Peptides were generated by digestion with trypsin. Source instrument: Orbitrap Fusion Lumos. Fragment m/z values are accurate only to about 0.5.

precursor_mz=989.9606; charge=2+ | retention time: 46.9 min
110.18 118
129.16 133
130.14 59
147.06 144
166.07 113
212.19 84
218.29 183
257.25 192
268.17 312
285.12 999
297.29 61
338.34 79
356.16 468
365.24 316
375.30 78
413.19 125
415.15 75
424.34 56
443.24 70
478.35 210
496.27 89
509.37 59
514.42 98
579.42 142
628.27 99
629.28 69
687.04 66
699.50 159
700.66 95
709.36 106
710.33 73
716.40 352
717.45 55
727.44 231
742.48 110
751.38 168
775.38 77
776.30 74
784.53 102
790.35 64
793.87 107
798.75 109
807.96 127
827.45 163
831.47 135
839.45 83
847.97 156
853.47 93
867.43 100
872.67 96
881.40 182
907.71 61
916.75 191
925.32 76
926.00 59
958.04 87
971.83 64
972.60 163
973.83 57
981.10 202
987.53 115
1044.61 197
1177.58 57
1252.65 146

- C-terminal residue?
  Lysine (K)

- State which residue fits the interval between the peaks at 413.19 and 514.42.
  Difference 101.23, in line with threonine (T) (residue mass 101.05).

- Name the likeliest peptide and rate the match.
  1) FHAGTNVGC(+47.98)GRDHTLFAK	0.85
2) none of these	0.15

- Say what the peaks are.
  H immonium = 110.18 | y1-H2O = 129.16 | y1 = 147.06 | y2 = 218.29 | a2 = 257.25 | b2 = 285.12 | b3-H2O = 338.34 | b3 = 356.16 | y3 = 365.24 | b4 = 413.19 | y4 = 478.35 | b5-H2O = 496.27 | b5 = 514.42 | y5 = 579.42 | b6 = 628.27 | y6-NH3 or a7 = 699.50 | b7-H2O = 709.36 | y6 = 716.40 | y6 isotope = 717.45 | b7 = 727.44 | b14^2+ = 751.38 | b8 = 784.53 | b15^2+ = 807.96 | y7 = 831.47 | y16^2+ = 847.97 | b16^2+ = 881.40 | precursor-H2O^2+ = 981.10 | y8 = 987.53 | y9 = 1044.61 | y10-H2O = 1177.58 | y11 = 1252.65